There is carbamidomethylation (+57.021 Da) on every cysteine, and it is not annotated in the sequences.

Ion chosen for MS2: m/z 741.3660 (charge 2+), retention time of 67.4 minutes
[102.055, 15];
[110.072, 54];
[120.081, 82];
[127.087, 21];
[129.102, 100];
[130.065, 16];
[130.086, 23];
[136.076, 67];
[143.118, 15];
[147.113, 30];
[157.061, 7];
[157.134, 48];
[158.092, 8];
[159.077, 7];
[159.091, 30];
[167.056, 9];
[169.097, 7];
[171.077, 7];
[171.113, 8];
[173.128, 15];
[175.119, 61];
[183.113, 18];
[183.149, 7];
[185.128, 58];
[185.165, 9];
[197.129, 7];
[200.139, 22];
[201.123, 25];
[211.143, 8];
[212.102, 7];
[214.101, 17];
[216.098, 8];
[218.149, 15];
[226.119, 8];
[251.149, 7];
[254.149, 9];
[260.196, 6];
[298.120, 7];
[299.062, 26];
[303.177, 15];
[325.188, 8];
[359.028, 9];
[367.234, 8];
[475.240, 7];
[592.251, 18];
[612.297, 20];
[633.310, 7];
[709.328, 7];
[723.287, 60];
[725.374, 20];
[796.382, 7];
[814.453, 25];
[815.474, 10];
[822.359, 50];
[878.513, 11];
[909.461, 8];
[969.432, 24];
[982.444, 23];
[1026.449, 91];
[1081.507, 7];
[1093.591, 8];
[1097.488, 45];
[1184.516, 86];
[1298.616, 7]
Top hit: ALISAGFVMCEQR
P(correct): 0.99
Not ruled out: nothing close
Mods: only the fixed ones | Formula: C63H104N18O19S2 | Monoisotopic mass: 1480.7167 Da | Explained intensity: 50% | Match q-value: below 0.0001 | Protein's organism: Dreissena polymorpha | Neutral mass: 1480.717 Da
Annotated peaks: y8 (1026.45); y10 (1184.52); Imm-F (120.08); y1 (175.12); y5 (723.29); b2 (185.13); y6 (822.36); a2 (157.13); y9 (1097.49); int IS (201.12); y7 (969.43); int IS-H2O (183.11); y4 (592.25); int IS-CO (173.13); y2 (303.18); Imm-E (102.06); int SAG (216.10); y1-NH3 (158.09); b4-H2O (367.23); int SA (159.08)

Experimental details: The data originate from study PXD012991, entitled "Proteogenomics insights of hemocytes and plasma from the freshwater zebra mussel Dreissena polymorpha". The biological material was derived from Dreissena polymorpha. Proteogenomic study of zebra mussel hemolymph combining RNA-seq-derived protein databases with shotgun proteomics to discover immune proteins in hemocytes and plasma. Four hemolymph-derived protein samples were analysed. Digestion protease: trypsin. The measurements were made on Q Exactive.